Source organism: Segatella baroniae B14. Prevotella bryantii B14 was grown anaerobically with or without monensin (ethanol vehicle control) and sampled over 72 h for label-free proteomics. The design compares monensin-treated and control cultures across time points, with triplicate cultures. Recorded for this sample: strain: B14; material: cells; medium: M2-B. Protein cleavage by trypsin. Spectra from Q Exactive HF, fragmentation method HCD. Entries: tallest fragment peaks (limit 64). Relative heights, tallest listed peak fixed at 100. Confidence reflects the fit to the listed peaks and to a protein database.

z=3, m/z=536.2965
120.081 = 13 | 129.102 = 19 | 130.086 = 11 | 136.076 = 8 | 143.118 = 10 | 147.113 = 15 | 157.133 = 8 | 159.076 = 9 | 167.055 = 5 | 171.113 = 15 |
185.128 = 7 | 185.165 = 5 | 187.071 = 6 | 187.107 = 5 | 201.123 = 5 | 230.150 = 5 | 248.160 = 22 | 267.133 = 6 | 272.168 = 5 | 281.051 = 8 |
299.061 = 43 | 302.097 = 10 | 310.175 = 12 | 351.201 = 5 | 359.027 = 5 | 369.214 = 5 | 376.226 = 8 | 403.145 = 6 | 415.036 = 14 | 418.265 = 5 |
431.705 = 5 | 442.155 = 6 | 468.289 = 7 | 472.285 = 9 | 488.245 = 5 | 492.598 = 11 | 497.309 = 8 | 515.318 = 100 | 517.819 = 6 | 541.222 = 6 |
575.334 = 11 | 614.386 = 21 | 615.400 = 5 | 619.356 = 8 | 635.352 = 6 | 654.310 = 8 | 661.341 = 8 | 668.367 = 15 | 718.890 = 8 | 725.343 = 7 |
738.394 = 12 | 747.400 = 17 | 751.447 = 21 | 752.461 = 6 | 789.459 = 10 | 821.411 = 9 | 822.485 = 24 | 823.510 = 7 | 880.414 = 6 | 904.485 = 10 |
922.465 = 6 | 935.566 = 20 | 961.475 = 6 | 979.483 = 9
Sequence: LGTGEDVLAHVPGITK 0.99
Mods: none; Formula: C71H119N19O23; Calculated monoisotopic mass: 1605.8726 Da; Mass error: -3.1 ppm; Intensity explained: 62%; Cleavages seen: 13 of 15; Precursor neutral mass: 1605.868 Da
What each peak is:
y5: 515.318
y8: 822.485
y2: 248.160
y6: 614.386
y7: 751.447
y9: 935.566
y1-H2O: 129.102
y15^2+: 747.400
y1: 147.113
y13^2+: 668.367
b2: 171.113
y15-H2O^2+: 738.394
y11^2+: 575.334
y1-NH3: 130.086
a2: 143.118
internal GED: 302.097
internal GT: 159.076
b7-H2O: 654.310
internal LA-CO: 157.133
y5-H2O: 497.309
y7^2+: 376.226
y14^2+: 718.890
internal LA: 185.128
y9^2+: 468.289
y10^2+: 517.819
internal GE: 187.071
internal TGED: 403.145
y2-H2O: 230.150
y4: 418.265
b10-H2O^2+: 488.245
internal PGIT: 369.214
y4-NH3^2+: 201.123